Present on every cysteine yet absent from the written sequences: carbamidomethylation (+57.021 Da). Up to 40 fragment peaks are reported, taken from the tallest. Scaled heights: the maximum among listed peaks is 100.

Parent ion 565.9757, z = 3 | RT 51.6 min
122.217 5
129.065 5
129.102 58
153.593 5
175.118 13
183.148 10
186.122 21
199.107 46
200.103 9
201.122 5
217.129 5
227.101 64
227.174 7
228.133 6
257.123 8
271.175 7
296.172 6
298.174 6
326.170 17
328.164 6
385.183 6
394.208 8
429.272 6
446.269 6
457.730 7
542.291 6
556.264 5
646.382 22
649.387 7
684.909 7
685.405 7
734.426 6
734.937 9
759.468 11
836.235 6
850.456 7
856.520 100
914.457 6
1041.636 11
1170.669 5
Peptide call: QNTIILVTSAVHM[Oxidation]PR
Probability correct: 60%
Observed mass: 1694.905 Da
Annotation: 175.118 (y1); 556.264 (y4); 914.457 (y8); 457.730 (y8++); 850.456 (y8-CH4SO)

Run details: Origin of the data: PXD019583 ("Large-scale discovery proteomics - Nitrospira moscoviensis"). Sample origin: Nitrospira moscoviensis. The sample was digested using trypsin. Data were collected on Q Exactive.